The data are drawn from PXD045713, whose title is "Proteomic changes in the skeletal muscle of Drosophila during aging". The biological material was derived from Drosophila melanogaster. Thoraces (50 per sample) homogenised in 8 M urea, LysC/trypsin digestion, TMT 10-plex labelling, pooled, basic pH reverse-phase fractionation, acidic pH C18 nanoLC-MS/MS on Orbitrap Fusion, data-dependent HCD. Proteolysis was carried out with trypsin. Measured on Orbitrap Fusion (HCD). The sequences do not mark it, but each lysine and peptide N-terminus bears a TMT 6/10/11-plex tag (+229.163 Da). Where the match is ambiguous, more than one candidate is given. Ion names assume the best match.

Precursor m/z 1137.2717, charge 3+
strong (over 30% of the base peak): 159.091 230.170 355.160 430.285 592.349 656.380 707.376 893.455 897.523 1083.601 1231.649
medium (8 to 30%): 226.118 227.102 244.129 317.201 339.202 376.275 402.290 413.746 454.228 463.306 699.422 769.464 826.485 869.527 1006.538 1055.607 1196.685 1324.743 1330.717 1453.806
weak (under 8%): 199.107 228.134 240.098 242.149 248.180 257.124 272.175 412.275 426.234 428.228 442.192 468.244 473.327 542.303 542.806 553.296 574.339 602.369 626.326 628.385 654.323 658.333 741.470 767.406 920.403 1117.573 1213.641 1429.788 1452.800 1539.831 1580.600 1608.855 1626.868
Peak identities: y1 +K at 376.275, y2 +S at 463.306, y3 +E at 592.349, y4 +D at 707.376, y5 +W at 893.455, y6 +L at 1006.538, y8 +PQ at 1231.649, y9 +V at 1330.717, y10 +V at 1429.788, b1 +S at 317.201, b2 +I at 430.285, b4 +PE at 656.380, b5 +L at 769.464, b6 +G at 826.485, b7 +A at 897.523, b8 +W at 1083.601, b9 +L at 1196.685, b10 +Q at 1324.743, b11 +Q at 1452.800, b12 +S at 1539.831, b13 +S at 1626.868, y3-18 at 574.339, y7-17 at 1117.573, y8-18 at 1213.641, b2-18 at 412.275, b13-18 at 1608.855, a2 at 402.290, a4 at 628.385, a5 at 741.470, a7 at 869.527, a8 at 1055.607, internal PE-28 at 199.107, internal PQ at 226.118, internal PE at 227.102, internal QV at 228.134, internal LQ at 242.149, internal QQ at 257.124, internal PQL at 339.202, internal PEQ at 355.160, internal WLQ at 428.228, internal SPEQ at 442.192, internal PEQV at 454.228, internal PELGA at 468.244, internal PEQVV at 553.296, internal PELGAW at 654.323, imm W at 159.091, cleaved tag at 230.170, b11 M+1 at 1453.806
Peptide: SIPELGAWLQQSSPEQVVPQLWDESK
Assignment confidence: almost certain, 99%
Mods: only the fixed ones
Chemical formula: C149[13C]8H243N35[15N]2O47
Theoretical neutral mass: 3408.7971 Da
Precursor error: -1.1 ppm
Matched intensity: 90%
Bonds covered: 21 of 25
Protein: Dynein heavy chain, cytoplasmic (Dhc64C, P37276)
Position in protein: 3937-3962
Protein's organism: Drosophila melanogaster
Precursor neutral mass: 3408.793 Da
Residues whose order the peaks leave open: P3-E4, P14-Q16, P19-Q20